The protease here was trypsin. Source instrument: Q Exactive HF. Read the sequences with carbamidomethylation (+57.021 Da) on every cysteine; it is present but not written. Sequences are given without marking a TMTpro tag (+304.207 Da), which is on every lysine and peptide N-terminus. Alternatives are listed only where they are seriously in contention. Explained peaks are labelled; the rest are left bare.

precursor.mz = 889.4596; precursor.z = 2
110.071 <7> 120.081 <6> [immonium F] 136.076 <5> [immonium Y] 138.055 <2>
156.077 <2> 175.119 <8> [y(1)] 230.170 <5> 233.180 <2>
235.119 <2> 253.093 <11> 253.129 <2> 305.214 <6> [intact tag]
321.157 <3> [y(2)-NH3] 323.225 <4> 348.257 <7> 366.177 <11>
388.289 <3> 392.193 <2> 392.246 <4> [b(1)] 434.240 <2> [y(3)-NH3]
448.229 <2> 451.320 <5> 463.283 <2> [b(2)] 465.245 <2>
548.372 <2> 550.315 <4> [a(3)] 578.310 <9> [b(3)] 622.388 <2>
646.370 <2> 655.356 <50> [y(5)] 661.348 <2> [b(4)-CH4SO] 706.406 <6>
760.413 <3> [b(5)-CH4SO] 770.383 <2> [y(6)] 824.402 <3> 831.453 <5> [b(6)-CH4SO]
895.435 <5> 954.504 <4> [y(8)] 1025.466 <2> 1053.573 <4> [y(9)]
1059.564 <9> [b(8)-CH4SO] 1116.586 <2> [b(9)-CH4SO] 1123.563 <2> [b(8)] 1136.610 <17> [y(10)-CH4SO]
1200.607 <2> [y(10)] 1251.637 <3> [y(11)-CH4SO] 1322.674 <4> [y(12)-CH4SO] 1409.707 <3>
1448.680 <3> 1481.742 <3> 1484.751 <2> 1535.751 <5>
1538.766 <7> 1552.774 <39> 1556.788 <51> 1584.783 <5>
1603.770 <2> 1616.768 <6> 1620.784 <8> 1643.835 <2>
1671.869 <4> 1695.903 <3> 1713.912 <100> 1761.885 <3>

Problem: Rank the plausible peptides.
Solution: SADM[Oxidation]VALDGFLYR (prob. 99%)

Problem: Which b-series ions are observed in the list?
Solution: b1, b2, b3 and b8.

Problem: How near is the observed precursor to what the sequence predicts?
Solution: +0.3 ppm, based on a calculated m/z of 889.4593.

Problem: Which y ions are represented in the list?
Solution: y1, y5, y6, y8, y9 and y10.